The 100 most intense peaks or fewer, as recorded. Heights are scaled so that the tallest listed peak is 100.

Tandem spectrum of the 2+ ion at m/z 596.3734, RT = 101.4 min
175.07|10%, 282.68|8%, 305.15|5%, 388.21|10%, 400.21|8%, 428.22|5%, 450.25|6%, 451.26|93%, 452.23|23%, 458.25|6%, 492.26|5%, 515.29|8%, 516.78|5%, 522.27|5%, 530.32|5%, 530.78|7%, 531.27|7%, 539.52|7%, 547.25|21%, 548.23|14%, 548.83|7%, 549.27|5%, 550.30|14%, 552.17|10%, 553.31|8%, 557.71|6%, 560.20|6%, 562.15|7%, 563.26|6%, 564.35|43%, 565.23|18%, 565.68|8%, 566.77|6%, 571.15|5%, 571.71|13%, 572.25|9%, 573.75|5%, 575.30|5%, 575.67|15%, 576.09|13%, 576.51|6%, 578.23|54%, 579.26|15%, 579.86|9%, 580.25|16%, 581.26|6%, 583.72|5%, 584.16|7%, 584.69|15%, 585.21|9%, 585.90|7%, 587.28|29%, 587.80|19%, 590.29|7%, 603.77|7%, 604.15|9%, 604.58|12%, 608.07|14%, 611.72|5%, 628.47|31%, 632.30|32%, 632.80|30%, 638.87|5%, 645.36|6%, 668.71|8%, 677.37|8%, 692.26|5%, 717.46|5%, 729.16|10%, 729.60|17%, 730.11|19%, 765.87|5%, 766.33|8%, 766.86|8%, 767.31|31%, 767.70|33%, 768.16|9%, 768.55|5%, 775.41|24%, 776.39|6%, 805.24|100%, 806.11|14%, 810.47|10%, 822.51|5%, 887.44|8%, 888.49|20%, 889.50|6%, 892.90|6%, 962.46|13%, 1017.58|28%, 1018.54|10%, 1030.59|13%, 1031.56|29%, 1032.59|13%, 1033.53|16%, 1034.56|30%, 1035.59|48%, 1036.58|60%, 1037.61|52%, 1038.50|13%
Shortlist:
* [+304.2071]-PLLFLER | fairly confident
Formula: C51[13C]7H95N11[15N]2O13 | Monoisotopic mass: 1190.7348 Da | Error: -2.1 ppm | Matched intensity: 18% | Backbone bonds with an ion: 5 of 6 | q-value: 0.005 | From protein: E3 ubiquitin-protein ligase AMFR (AMFR, Q9UKV5) | Taxon: Homo sapiens | Observed mass: 1190.732 Da
Ion assignments:
175.07,y(1)
282.68,y(4)++
400.21,y(3)-NH3
515.29,b(2)
547.25,y(4)-NH3
564.35,y(4)
565.23,y(4) isotope
587.28,p-H2O++
628.47,b(3)
677.37,y(5)
775.41,b(4)
776.39,b(4) isotope
888.49,b(5)
889.50,b(5) isotope
1017.58,b(6)
1018.54,b(6) isotope

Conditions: The sample derives from Homo sapiens. Sample details: strain: Ramos; material: cells; extract: streptavidin enrichment of probe-labelled proteins (protein-directed ABPP); method: TMT multiplex, MS3, Orbitrap; multiplexed conditions: DMSO or competitors FWG-1A, FWG-1B, FWG-2A, FWG-2B (50 µM, 3 h) followed by alkyne probes FWG-3A, FWG-3B, FWG-4A, FWG-4B (10 µM, 1 h); fraction: 10. The protease used was trypsin. Fragmentation used: CID. Fragment tolerance: 0.5 m/z.